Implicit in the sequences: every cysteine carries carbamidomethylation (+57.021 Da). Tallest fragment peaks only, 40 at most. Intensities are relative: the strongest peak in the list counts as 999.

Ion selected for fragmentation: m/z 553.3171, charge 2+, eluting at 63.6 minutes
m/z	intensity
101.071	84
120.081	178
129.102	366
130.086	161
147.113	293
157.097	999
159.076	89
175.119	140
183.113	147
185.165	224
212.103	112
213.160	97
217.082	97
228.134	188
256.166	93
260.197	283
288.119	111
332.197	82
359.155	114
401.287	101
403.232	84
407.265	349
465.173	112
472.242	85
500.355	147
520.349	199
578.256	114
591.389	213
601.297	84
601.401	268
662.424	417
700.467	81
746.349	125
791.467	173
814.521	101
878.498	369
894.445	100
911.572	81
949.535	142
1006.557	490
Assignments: y1 +K (147.11) | y2 +L (260.20) | y3 +F (407.27) | y4 +L (520.35) | y5 +A (591.39) | y6 +A (662.42) | y7 +E (791.47) | y8 +S (878.50) | y9 +A (949.54) | y10 +G (1006.56) | b2 +VG (157.10) | b3 +A (228.13) | y1-NH3 (130.09) | a2 (129.10) | internal AS (159.08) | internal SE (217.08) | internal AAL (256.17) | internal ASE (288.12) | internal ALF (332.20) | internal ASEA (359.16) | internal AALF (403.23) | imm. F (120.08)
Likeliest peptide: VGASEAALFLK
Est. probability: 99%
Monoisotopic mass: 1104.6179 Da
Matched intensity: 71%
Bonds covered: 10 of 10
Stretches of unproven order: none
Further peaks fit a co-eluting peptide: IPDHDPAPNVTVLLR (3+, m/z 552.97): y1 (175.12) | y3 (401.29) | y4 (500.36) | b5 (578.26) | y5 (601.40) | y6 (700.47) | b7 (746.35) | y8 (911.57)

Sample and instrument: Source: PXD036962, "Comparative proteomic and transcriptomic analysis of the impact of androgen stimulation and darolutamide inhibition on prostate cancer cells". Biological source: Homo sapiens. Sample conditions: strain: VCaP; material: prostate cancer cell line. Protease used: trypsin. The mass spectrometer used was Q Exactive Plus, with HCD as the fragmentation method.